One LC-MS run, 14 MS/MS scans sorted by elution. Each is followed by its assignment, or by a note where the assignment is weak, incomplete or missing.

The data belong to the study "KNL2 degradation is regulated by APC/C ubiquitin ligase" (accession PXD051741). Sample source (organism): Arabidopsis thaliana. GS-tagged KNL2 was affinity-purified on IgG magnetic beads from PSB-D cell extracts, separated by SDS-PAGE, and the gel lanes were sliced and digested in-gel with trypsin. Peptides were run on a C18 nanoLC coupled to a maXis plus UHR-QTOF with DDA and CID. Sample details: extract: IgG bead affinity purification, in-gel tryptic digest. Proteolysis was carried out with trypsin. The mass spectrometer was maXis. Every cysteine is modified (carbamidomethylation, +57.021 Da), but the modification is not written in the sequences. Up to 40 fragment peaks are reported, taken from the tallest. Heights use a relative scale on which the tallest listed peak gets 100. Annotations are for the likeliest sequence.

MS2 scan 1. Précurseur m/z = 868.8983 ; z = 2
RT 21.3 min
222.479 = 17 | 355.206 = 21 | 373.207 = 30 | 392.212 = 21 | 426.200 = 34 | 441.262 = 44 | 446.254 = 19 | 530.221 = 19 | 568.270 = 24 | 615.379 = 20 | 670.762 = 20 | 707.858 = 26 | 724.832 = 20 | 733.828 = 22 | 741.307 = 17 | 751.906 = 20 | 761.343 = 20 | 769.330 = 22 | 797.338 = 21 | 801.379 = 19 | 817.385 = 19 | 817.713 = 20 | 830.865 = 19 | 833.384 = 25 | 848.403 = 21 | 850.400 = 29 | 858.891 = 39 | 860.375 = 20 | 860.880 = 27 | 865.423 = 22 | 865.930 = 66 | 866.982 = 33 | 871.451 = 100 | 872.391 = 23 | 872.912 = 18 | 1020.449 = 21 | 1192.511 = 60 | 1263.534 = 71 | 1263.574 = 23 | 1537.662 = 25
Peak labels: 392.212 y(4) | 1020.449 y(10) | 1192.511 y(12) | 1263.534 y(13) | 373.207 b(4) | 860.375 precursor-NH3^2 | 860.880 precursor-NH3^2 iso1
Match: VTATTADGNNAVDDGTSK
Confidence: 0.90
Error: -2.3 ppm | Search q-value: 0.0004 | Residues whose order the peaks leave open: V1-T4, D7-G8, N9-D14, G15-K18

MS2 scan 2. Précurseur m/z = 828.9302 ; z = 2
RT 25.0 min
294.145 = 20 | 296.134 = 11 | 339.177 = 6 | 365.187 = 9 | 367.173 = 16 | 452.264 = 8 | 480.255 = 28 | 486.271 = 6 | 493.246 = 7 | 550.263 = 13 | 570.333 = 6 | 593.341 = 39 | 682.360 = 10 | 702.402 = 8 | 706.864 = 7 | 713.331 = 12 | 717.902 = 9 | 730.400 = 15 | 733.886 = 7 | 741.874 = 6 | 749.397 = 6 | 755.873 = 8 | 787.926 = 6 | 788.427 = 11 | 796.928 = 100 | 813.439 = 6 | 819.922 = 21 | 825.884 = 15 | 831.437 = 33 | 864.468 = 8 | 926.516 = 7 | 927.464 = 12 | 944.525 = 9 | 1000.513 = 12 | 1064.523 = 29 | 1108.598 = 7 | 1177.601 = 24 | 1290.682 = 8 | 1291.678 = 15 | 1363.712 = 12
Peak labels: 294.145 y(2) | 365.187 y(3) | 493.246 y(4) | 550.263 y(5) | 713.331 y(6) | 927.464 y(8) | 1064.523 y(9) | 1177.601 y(10) | 1290.682 y(11) | 296.134 b(3) | 367.173 b(4) | 480.255 b(5) | 593.341 b(6) | 730.400 b(7) | 831.437 b(8) | 944.525 b(9) | 1363.712 b(13) | 682.360 b(13)^2 | 755.873 b(14)^2 | 813.439 b(8)-H2O | 926.516 b(9)-H2O | 339.177 a(4) | 452.264 a(5) | 702.402 a(7) | 796.928 precursor-CH4SO^2 | 819.922 precursor-H2O^2
Match: TGHALLHTLYGQAM(+15.99)K
Confidence: 0.99
Error: +0.3 ppm | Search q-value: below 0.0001 | Residues whose order the peaks leave open: T1-H3

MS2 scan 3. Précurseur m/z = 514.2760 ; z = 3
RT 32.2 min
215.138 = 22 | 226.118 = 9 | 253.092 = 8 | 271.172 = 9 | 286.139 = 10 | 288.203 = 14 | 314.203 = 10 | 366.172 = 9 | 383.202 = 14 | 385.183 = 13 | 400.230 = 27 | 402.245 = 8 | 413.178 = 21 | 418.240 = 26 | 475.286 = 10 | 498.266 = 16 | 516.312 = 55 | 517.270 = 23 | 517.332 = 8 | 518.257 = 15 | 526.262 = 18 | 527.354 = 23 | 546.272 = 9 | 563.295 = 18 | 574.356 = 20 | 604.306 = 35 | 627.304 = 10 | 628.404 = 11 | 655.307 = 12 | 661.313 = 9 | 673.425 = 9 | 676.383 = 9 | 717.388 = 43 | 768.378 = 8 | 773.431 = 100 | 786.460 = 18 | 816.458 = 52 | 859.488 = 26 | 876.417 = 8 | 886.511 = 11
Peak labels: 400.230 y(3) | 563.295 y(4) | 676.383 y(5) | 773.431 y(6) | 886.511 y(7) | 655.307 b(6) | 768.378 b(7) | 383.202 y(3)-NH3 | 546.272 y(4)-NH3 | 215.138 a(2) | 413.178 internal-STSH
Match: LESTSHLPIYPQR
Confidence: 0.90
Error: +1.1 ppm | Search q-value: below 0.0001 | Residues whose order the peaks leave open: L1-H6, P11-R13

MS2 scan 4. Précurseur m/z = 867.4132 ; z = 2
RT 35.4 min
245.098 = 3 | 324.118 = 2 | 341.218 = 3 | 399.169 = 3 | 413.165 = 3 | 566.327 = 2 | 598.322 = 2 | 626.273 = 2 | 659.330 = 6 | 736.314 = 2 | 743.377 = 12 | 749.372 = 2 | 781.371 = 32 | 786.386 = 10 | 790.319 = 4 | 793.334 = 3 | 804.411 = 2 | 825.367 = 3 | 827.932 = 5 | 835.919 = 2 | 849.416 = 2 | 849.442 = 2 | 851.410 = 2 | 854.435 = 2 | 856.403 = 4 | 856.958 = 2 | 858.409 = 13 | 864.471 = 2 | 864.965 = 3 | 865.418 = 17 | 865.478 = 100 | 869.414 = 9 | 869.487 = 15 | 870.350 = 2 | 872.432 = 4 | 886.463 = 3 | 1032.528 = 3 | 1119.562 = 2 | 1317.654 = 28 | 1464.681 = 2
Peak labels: 341.218 y(3) | 566.327 y(5) | 1317.654 y(11) | 659.330 y(11)^2 | 1464.681 y(12) | 781.371 y(13)^2 | 749.372 y(13)-CH4SO^2 | 399.169 b(4)-H2O | 858.409 precursor-H2O^2
Match: ATPM(+15.99)PSFYQEPQPPK
Confidence: 0.90
Error: -0.7 ppm | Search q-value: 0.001 | Residues whose order the peaks leave open: A1-T2, P5-E10, P11-Q12, P13-K15

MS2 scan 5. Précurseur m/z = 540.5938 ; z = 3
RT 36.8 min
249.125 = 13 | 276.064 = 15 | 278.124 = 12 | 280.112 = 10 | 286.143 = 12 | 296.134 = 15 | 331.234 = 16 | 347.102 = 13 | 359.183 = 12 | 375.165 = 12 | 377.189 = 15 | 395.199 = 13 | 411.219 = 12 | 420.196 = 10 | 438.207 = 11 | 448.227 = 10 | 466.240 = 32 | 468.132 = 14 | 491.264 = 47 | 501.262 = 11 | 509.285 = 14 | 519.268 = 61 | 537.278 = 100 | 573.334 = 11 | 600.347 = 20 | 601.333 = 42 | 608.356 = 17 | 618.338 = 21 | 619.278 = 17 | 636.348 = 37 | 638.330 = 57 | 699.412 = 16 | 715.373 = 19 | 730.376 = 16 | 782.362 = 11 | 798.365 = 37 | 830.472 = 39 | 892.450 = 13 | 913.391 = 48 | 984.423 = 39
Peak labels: 331.234 y(3) | 491.264 y(4) | 638.330 y(5) | 798.365 y(6) | 913.391 y(7) | 984.423 y(8) | 296.134 b(3) | 395.199 b(4) | 466.240 b(5) | 537.278 b(6) | 636.348 b(7) | 278.124 b(3)-H2O | 377.189 b(4)-H2O | 448.227 b(5)-H2O | 519.268 b(6)-H2O | 618.338 b(7)-H2O | 509.285 a(6) | 608.356 a(7) | 276.064 internal-DC | 347.102 internal-ADC
Match: GHTVAAVADCFCLAK
Confidence: 0.99
Error: -0.0 ppm | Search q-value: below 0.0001 | Residues whose order the peaks leave open: G1-T3, L13-K15

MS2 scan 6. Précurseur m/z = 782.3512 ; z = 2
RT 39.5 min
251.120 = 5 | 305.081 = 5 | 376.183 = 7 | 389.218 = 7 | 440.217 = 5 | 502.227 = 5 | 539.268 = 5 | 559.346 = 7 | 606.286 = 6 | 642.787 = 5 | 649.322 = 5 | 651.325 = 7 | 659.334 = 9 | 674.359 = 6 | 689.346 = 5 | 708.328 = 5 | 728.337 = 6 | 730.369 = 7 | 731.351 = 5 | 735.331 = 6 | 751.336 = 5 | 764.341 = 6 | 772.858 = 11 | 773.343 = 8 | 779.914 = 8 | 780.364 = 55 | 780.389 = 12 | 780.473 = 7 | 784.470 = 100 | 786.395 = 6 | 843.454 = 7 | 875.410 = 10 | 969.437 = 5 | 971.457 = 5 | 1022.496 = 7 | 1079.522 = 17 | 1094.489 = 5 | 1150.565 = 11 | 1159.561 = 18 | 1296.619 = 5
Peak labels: 659.334 y(7) | 730.369 y(8) | 843.454 y(9) | 305.081 b(2) | 773.343 precursor-H2O^2
Match: (+42.01)-M(+15.99)DTGGNSLASGPDGVK
Confidence: 0.90
Error: -0.3 ppm | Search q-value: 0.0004 | Residues whose order the peaks leave open: M1-D2, T3-S7, S10-K16

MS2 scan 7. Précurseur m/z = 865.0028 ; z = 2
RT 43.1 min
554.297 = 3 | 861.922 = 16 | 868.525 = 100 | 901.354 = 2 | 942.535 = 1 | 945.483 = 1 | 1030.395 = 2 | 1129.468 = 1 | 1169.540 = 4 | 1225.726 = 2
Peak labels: 942.535 y(9) | 1225.726 y(12)
Match: IATAFGLISTSPGKPIR
Confidence: 0.60

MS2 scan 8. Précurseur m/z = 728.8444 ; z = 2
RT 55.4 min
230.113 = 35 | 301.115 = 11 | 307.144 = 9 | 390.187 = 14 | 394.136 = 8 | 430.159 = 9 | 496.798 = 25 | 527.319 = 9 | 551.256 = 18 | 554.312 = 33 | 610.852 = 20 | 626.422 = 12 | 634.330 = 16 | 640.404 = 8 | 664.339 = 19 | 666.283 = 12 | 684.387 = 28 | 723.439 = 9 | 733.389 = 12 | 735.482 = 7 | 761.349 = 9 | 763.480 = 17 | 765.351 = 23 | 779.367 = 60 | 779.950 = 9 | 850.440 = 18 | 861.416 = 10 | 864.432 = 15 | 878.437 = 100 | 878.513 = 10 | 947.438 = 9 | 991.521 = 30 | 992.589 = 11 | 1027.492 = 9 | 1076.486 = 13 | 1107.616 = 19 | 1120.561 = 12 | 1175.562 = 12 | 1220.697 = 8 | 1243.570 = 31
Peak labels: 307.144 y(2) | 634.330 y(5) | 733.389 y(6) | 864.432 y(7) | 1027.492 y(8) | 1243.570 y(10)
Match: NVTDYMVDVICK
Confidence: 0.90
Error: +0.3 ppm | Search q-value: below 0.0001 | From protein: Pyrophosphate--fructose 6-phosphate 1-phosphotransferase subunit beta 1 (PFP-BETA1, Q8W4M5) | Residues whose order the peaks leave open: N1-V2, T3-D4, D8-I10, C11-K12

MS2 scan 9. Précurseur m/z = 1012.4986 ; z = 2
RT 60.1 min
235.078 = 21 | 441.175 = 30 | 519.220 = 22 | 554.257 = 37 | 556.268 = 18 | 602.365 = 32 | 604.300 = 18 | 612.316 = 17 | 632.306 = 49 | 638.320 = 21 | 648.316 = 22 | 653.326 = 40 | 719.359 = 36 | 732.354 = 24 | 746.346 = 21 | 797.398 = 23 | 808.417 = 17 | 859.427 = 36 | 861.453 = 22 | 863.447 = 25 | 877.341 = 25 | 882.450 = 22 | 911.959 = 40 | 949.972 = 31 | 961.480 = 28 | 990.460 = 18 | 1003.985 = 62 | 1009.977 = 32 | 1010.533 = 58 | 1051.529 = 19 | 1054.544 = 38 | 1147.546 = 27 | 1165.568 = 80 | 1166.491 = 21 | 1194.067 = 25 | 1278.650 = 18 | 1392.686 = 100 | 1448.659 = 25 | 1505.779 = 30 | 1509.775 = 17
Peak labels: 602.365 y(5) | 863.447 y(7) | 1051.529 y(9) | 1165.568 y(10) | 1278.650 y(11) | 1392.686 y(12) | 1505.779 y(13) | 519.220 b(5) | 632.306 b(6) | 746.346 b(7) | 859.427 b(8) | 1147.546 y(10)-H2O | 808.417 y(14)-H2O^2 | 1003.985 precursor-NH3^2
Match: DFAGQINLNTSNM(+15.99)WGIVK
Confidence: 0.90
Error: -0.3 ppm | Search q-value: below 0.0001 | Residues whose order the peaks leave open: D1-Q5, T10-S11, N12-M13, W14-K18

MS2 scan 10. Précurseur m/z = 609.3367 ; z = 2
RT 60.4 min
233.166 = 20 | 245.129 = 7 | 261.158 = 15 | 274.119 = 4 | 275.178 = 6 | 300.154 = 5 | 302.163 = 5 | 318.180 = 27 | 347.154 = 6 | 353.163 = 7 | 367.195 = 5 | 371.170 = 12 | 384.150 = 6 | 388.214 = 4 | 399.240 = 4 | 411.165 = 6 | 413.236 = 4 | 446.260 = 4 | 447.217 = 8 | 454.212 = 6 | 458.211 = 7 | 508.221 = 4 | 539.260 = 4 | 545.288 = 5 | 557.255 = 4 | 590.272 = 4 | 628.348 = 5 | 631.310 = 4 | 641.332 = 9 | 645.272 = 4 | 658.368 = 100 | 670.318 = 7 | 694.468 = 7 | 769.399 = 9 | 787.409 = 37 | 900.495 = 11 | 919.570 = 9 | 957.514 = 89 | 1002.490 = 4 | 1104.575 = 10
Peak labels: 658.368 y(5) | 787.409 y(6) | 900.495 y(7) | 957.514 y(8) | 1104.575 y(9) | 261.158 b(2) | 318.180 b(3) | 641.332 y(5)-NH3 | 769.399 y(6)-H2O | 233.166 a(2) | 274.119 internal-SW | 300.154 internal-GLE | 353.163 internal-PSW-H2O | 371.170 internal-PSW
Match: LFGLEPSWIR
Confidence: 0.99
Error: -1.3 ppm | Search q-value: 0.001 | Residues whose order the peaks leave open: P6-R10

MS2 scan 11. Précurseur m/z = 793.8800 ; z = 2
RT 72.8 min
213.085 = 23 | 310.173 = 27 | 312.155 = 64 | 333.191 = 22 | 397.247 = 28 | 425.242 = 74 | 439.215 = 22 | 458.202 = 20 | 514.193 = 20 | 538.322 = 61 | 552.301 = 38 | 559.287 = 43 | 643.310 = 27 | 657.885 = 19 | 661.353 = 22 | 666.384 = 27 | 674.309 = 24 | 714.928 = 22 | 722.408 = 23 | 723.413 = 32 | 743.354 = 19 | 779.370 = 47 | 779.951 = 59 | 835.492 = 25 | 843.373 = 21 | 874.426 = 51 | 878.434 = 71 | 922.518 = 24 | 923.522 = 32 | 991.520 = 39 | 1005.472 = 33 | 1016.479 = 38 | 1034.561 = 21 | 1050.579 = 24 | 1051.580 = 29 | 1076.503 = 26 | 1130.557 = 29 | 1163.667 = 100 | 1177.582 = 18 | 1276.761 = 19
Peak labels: 643.310 y(5) | 1016.479 y(8) | 458.202 b(4)
Match: AAWELMELFYADK
Confidence: 0.90
Error: -2.0 ppm | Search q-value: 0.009 | Residues whose order the peaks leave open: A1-E4, M6-L8, F9-K13
Further peaks fit a co-eluting peptide: DPVLLQSLGLLEYK [z=2] - 213.085 b(2) | 310.173 y(2) | 312.155 b(3) | 425.242 b(4) | 439.215 y(3) | 538.322 b(5) | 552.301 y(4) | 666.384 b(6) | 722.408 y(6) | 835.492 y(7) | 922.518 y(8) | 923.522 b(9) | 1050.579 y(9) | 1163.667 y(10)

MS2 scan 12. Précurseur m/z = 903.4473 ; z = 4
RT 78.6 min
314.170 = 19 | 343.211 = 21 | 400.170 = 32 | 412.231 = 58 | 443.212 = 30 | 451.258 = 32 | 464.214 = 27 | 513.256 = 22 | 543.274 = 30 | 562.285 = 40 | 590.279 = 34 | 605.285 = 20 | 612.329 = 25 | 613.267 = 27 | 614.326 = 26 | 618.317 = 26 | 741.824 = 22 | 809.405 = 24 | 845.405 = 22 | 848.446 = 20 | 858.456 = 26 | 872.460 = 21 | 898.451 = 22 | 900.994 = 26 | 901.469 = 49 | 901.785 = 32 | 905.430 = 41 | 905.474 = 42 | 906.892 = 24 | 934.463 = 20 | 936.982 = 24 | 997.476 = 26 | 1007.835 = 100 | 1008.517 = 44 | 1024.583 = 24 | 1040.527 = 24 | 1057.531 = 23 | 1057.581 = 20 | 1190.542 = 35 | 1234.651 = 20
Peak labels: 451.258 y(3) | 614.326 y(4) | 848.446 y(6) | 936.982 y(15)^2 | 1007.835 y(25)^3 | 314.170 b(3) | 443.212 b(4) | 590.279 b(5) | 562.285 a(5)
Match: LAEEFGPEWAMQHIVPQVLEMVNNPHYLYR
Confidence: 0.60

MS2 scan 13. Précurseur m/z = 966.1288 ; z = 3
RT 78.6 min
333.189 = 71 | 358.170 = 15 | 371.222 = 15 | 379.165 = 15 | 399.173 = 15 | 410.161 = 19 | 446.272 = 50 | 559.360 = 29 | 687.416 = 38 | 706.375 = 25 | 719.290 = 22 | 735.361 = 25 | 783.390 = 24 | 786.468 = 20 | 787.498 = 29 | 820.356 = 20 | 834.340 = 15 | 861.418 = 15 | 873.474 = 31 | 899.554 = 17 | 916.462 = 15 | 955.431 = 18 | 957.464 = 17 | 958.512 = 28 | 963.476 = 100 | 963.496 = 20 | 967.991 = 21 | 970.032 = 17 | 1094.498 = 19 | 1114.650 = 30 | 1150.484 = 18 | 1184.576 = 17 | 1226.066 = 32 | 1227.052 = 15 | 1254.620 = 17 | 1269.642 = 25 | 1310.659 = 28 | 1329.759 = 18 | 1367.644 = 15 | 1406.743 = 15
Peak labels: 333.189 y(3) | 446.272 y(4) | 559.360 y(5) | 687.416 y(6) | 786.468 y(7) | 899.554 y(8) | 1114.650 y(10) | 834.340 b(8)
Match: MQPTSSDSSEVSNSMDVNTLVQLLTGR
Confidence: 0.90
Error: +1.9 ppm | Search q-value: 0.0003 | Residues whose order the peaks leave open: M1-S8, S9-V17, N18-T19, T25-R27

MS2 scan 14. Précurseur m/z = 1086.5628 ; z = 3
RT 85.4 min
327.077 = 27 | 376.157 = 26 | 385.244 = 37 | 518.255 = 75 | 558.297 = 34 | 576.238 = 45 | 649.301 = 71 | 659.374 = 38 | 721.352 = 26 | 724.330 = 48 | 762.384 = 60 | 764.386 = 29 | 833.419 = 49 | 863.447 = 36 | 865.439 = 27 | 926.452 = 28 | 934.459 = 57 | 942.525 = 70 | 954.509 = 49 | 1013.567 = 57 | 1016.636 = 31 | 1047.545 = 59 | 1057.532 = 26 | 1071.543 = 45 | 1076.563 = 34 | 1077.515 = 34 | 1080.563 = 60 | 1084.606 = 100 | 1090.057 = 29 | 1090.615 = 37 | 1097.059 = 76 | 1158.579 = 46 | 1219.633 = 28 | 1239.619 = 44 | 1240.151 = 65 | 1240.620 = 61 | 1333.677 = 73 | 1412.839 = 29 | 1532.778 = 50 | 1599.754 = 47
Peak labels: 518.255 y(4) | 649.301 y(5) | 762.384 y(6) | 833.419 y(7) | 934.459 y(8) | 1047.545 y(9) | 1219.633 y(11) | 1333.677 y(13) | 1158.579 y(22)^2 | 385.244 b(4) | 942.525 b(10) | 1013.567 b(11) | 1084.606 b(12) | 1080.563 precursor-H2O^3
Match: TGLISSVGNLAAPVEEWTVGGTALTALMDVER
Confidence: 0.90
Error: +0.5 ppm | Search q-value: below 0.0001 | Residues whose order the peaks leave open: T1-I4, S5-L10, P13-V19, T22-A23, D29-R32